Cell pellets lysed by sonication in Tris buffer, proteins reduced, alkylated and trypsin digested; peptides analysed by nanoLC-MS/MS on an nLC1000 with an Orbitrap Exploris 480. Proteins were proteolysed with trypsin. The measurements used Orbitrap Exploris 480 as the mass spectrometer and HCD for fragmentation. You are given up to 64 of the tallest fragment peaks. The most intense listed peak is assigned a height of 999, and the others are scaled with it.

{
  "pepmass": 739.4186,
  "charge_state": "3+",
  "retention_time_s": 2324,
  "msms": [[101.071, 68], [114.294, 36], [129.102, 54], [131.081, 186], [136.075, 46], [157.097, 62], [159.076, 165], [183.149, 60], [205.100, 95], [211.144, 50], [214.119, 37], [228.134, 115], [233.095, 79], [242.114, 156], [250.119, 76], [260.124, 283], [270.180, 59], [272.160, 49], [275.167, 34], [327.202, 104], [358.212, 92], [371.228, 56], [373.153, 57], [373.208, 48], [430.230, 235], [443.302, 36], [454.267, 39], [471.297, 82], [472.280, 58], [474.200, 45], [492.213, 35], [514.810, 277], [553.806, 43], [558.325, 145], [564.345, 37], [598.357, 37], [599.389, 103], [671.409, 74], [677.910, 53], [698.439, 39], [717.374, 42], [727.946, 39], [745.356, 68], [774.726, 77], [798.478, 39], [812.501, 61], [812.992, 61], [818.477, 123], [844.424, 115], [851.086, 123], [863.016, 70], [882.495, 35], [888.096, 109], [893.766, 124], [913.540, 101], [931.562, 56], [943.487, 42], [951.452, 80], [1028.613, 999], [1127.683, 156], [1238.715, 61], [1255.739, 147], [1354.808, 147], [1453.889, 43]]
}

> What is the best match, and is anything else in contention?
SATMTTGLVVQVPLFIKPGEK
Match confidence: 99%

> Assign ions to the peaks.
1028.613: y9
260.124: b3
514.810: y9 2+
430.230: y4
131.081: a2
159.076: b2
242.114: b3-H2O
1127.683: y10
1354.808: y12
1255.739: y11
558.325: y5
818.477: y7
228.134: internal-VQ
844.424: b9-H2O
327.202: y6-H2O 2+
599.389: internal-PLFIK
913.540: y17 2+
205.100: internal-TM-CO
358.212: internal-PLF
471.297: internal-PLFI
233.095: internal-TM
671.409: y6
863.016: y16 2+
745.356: b8-H2O
101.071: immonium Q
812.501: y15 2+
1238.715: y11-NH3
183.149: internal-PL-CO
270.180: internal-GLV
373.153: b4-H2O
931.562: y8
371.228: internal-TGLV
129.102: y1-H2O
677.910: y12 2+
211.144: internal-PL
272.160: internal-TGL
373.208: internal-TTGL
474.200: b5-H2O
1453.889: y13
943.487: b10-H2O
564.345: y10 2+
492.213: b5

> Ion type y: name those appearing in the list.
y4, y5, y6, y7, y8, y9, y10, y11, y12, y13, y15, y16 and y17.

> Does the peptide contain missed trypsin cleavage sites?
No.